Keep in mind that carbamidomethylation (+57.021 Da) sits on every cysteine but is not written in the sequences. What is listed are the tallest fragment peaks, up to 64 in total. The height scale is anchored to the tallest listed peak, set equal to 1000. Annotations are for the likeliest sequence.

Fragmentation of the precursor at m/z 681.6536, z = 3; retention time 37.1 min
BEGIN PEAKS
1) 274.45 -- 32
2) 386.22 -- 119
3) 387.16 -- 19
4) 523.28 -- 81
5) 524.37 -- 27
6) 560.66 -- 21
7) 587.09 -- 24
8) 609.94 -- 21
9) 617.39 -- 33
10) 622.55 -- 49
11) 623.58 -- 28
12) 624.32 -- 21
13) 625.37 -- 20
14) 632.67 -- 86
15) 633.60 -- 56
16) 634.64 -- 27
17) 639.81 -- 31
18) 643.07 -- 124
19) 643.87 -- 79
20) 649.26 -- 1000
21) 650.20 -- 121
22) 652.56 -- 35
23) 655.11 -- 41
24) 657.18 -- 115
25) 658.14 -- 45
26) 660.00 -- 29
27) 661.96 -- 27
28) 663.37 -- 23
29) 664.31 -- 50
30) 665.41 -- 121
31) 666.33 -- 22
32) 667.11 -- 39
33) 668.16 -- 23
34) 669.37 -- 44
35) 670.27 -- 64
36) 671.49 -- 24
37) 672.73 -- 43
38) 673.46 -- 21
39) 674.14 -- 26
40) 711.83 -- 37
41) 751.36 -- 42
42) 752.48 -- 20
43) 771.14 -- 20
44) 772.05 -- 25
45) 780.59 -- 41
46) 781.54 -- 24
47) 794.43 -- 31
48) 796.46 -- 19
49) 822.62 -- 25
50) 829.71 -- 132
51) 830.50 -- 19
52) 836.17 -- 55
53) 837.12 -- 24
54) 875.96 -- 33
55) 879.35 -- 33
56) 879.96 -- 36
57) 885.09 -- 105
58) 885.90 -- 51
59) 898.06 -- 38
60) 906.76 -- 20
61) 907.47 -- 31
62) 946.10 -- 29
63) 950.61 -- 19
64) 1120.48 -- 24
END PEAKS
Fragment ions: 386.22 -> y4; 523.28 -> y5 +H; 751.36 -> y7 +EV; 879.96 -> y16^2; 665.41 -> b5; 794.43 -> b6 +E; 907.47 -> b7 +L; 829.71 -> b14^2; 780.59 -> b14-H3PO4^2; 649.26 -> p-H3PO4^3; 387.16 -> y4 M+1; 524.37 -> y5 M+1; 666.33 -> b5 M+1; 752.48 -> y7 M+1
Top hit: RQS(+79.97)NVELGEAQEVHPGGR, 99%
Share of listed intensity explained: 46%
Bond coverage: 7 of 17
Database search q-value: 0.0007

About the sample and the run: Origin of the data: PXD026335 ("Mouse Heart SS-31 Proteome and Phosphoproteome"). Organism of origin: Mus musculus. The study asks how aging changes the heart proteome and phosphoproteome in mice, and whether the mitochondria-targeted peptide elamipretide (SS-31) reverses these changes. Hearts from young mice, old mice, and old mice treated with elamipretide for 8 weeks were analysed by label-free shotgun proteomics. Experimental condition: material: heart; extract: phosphopeptide enrichment (Fe-IMAC); method: LTQ Orbitrap Velos, CID ion trap MS/MS. Digestion protease: trypsin. Peptides were fragmented with CID. Fragment masses are of low resolution, good to about 0.5 m/z.